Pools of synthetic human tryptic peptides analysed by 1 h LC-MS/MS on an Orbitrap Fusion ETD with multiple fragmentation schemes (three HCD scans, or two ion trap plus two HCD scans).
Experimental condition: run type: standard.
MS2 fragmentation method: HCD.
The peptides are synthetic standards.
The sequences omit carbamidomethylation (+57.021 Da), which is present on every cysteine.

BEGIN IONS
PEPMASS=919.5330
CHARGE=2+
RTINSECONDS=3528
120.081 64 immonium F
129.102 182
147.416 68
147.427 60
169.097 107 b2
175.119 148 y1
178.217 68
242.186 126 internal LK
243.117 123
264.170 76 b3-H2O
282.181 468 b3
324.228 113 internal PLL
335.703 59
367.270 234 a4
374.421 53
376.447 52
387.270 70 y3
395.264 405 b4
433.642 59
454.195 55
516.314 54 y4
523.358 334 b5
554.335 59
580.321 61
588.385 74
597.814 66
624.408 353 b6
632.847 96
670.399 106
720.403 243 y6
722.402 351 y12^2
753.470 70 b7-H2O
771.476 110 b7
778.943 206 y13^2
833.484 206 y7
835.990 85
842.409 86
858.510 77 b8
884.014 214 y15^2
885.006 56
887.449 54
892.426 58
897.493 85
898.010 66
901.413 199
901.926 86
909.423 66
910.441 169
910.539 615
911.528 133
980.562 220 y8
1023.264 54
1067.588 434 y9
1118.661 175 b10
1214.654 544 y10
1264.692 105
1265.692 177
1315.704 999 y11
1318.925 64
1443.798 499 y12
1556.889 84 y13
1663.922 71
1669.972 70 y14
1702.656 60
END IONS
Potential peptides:
- APLLKTFSFLGFEIVR, probability 99%
PTMs: none
Calculated monoisotopic mass: 1837.0502 Da
Explained intensity: 67%
Bonds covered: 13 of 15
Precursor neutral mass: 1837.051 Da
Order not fixed by the main ion series: G11-F12, I14-V15